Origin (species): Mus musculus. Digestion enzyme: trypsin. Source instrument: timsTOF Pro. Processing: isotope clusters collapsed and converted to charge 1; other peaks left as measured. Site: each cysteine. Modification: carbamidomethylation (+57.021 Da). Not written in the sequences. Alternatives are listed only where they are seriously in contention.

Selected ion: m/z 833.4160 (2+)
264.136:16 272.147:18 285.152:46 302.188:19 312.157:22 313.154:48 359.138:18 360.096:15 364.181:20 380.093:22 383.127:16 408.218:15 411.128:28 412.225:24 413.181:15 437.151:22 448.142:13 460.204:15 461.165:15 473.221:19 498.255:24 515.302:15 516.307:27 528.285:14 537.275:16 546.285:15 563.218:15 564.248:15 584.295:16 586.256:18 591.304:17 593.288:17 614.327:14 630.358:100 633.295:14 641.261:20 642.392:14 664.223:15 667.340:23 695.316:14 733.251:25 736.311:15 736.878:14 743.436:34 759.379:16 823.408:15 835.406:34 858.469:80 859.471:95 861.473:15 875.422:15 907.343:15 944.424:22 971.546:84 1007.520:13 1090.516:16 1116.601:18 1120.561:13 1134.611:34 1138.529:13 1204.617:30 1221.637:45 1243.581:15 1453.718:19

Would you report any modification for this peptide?
The answer is no.

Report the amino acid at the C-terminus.
The residue is lysine (K).

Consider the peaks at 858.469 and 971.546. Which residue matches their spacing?
The step is 113.077; leucine or isoleucine (L/I) has residue mass 113.084 and matches it.

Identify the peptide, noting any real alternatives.
  NVACSYLDINQAGLK (very high, 99%)

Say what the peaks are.
285.152 is b3, 364.181 is internal-SYL, 411.128 is internal-CSY, 516.307 is y5, 630.358 is y6, 743.436 is y7, 858.469 is y8, 971.546 is y9, 1116.601 is y10-18, 1134.611 is y10, 1204.617 is y11-17, 1221.637 is y11

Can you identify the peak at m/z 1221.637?
What appears at m/z 1221.637 is y11, namely the last 11 residues (SYLDINQAGLK), charge 1+.

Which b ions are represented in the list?
b3.

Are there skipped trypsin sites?
Zero missed sites.

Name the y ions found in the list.
y5, y6, y7, y8, y9, y10 and y11.